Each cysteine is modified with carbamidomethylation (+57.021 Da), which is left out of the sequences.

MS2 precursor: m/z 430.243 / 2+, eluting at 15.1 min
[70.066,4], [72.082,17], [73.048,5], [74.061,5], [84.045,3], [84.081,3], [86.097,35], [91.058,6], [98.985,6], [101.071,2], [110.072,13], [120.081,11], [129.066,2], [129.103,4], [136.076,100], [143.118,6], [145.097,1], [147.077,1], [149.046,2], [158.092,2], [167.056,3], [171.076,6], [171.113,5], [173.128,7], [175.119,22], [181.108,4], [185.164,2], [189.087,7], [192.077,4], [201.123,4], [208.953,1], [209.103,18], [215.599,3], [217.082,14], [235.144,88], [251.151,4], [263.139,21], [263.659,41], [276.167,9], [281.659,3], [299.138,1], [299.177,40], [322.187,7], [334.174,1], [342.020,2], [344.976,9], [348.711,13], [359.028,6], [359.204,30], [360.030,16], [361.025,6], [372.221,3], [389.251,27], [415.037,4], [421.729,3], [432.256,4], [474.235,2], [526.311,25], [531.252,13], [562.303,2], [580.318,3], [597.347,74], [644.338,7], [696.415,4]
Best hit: YVAHLTR [99%]
Calculated monoisotopic mass: 858.4712 Da
Explained intensity: 74%
Cleavages seen: 6 of 6
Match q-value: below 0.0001
Taxon: Frankia alni
Measured neutral mass: 858.471 Da
Stretches of unproven order: none
Peaks accounted for: {"immonium V": 72.082, "immonium T": 74.061, "immonium L/I": 86.097, "immonium H": 110.072, "immonium Y": 136.076, "VA-CO internal": 143.118, "y1-NH3": 158.092, "VA internal": 171.113, "y1": 175.119, "AH-CO internal": 181.108, "AH internal": 209.103, "a2": 235.144, "HL internal": 251.151, "b2": 263.139, "y4^2": 263.659, "y2": 276.167, "y5^2": 299.177, "AHL internal": 322.187, "b3": 334.174, "y6^2": 348.711, "y3-NH3": 372.221, "y3": 389.251, "precursor-NH3^2": 421.729, "y4": 526.311, "y5-NH3": 580.318, "y5": 597.347, "y6": 696.415}
Another precursor seems to contribute: TDIGDPSR [z=2] - b2 217.082, y3 359.204, y4 474.235, y5 531.252, y6 644.338

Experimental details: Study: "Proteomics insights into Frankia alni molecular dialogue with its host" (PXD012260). The sample is from Frankia alni ACN14a. The sample: strain: ACN14a. The digestion used trypsin. The spectra were recorded on Q Exactive.